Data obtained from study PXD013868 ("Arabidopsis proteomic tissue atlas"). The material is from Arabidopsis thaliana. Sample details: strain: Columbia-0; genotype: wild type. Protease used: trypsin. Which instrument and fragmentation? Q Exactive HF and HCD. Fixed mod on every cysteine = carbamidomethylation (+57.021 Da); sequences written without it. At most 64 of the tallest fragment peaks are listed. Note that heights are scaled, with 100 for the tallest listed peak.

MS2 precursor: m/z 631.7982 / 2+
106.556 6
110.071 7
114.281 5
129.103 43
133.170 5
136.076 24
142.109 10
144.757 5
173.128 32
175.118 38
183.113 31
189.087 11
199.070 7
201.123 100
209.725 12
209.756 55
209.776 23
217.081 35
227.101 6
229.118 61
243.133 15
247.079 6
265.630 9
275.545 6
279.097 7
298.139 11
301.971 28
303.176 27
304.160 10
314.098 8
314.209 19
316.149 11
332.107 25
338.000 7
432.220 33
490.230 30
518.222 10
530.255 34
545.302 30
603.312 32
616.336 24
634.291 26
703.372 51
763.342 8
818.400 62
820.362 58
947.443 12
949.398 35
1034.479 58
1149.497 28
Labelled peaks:
| m/z | ion |
|---|---|
| 175.12 | y1 +R |
| 303.18 | y2 +Q |
| 432.22 | y3 +E |
| 545.30 | y4 +L |
| 616.34 | y5 +A |
| 703.37 | y6 +S |
| 818.40 | y7 +D |
| 947.44 | y8 +E |
| 1034.48 | y9 +S |
| 1149.50 | y10 +D |
| 229.12 | b2 +LD |
| 316.15 | b3 +S |
| 298.14 | b3-H2O |
| 201.12 | a2 |
| 189.09 | SE-CO internal |
| 199.07 | SE-H2O internal |
| 217.08 | SE internal |
| 243.13 | LE internal |
| 314.10 | DSE-H2O internal |
| 332.11 | DSE internal |
First choice: LDSEDSALEQR (99%)
Chemical formula: C50H83N15O23; Share of listed intensity explained: 52%; Backbone bonds with an ion: 10 of 10